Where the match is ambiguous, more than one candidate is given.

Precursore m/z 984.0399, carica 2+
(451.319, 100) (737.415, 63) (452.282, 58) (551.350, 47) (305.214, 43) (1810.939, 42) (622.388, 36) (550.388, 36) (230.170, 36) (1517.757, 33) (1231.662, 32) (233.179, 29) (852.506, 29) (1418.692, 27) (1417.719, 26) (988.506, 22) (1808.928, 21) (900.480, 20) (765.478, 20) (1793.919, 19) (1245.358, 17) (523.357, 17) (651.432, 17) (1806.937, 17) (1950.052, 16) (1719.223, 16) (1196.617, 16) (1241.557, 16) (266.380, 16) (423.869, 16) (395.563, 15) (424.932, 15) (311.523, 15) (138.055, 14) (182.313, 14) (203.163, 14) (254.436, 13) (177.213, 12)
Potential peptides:
1. [TMTpro]-FVADYSQSNTVK[TMTpro], 0.99
Monoisotopic mass: 1966.0657 Da; Mass error: -0.2 ppm; Explained intensity: 48%; Bond coverage: 10 of 11; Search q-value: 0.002; Source protein: Solute carrier family 25 member 44 (Slc25a44, Q8BGF9); Residues: 100-111; Order taken from the database: S6-Q7
Ions assigned:
  451.319 y1
  737.415 b4
  452.282 b1
  551.350 b2
  305.214 whole tag
  622.388 b3
  550.388 y2
  852.506 y5
  900.480 b5
  765.478 y4
  523.357 a2
  651.432 y3

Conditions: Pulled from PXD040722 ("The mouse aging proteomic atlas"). The biological material was derived from Mus musculus. The sample: strain: C57BL/6J; genotype: wild type; mixed in run: ages 6, 15, 24 and 30 months. Enzyme used for proteolysis: trypsin. Acquired on Orbitrap Fusion Lumos.